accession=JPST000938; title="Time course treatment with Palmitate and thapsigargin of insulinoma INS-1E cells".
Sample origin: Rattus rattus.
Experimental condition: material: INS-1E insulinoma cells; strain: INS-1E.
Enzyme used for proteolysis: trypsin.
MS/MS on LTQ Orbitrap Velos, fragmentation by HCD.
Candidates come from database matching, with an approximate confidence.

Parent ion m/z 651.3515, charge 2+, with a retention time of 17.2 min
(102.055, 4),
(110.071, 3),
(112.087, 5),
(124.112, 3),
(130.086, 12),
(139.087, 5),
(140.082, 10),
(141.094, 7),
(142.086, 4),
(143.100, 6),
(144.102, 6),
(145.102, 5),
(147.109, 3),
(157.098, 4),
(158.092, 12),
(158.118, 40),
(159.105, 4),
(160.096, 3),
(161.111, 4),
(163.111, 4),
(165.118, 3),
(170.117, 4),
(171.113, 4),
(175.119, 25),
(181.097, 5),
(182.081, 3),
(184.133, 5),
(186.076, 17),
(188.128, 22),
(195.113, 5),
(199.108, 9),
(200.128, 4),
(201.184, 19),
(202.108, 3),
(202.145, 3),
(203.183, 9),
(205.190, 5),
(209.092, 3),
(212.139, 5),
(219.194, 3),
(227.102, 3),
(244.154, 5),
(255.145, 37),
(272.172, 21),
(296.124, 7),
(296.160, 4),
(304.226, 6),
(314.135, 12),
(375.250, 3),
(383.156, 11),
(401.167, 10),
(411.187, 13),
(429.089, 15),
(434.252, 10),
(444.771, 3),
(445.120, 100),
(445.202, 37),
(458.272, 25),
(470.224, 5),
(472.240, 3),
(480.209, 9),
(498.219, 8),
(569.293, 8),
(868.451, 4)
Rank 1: (+304.21)-EPPTDSVPR
ID confidence: 0.99
PTMs: an iTRAQ 8-plex tag on the N-terminus | Molecular formula: C49[13C]7H92N15[15N]O19 | Calculated monoisotopic mass: 1300.6930 Da | Precursor mass error: -3.5 ppm | Bonds covered: 4 of 8 | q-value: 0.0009 | Neutral mass: 1300.688 Da | Order not shown by the fragments: P2-D5, S6-V7
Peak annotations:
175.119  y1
272.172  y2
458.272  y4
868.451  y8
434.252  b1
158.092  y1-17
255.145  y2-17
296.124  int(PTD-18)
296.160  int(PPT)
314.135  int(PTD)
401.167  int(PTDS)
411.187  int(PPTD)
498.219  int(PPTDS)
102.055  E immonium
112.087  R-17 immonium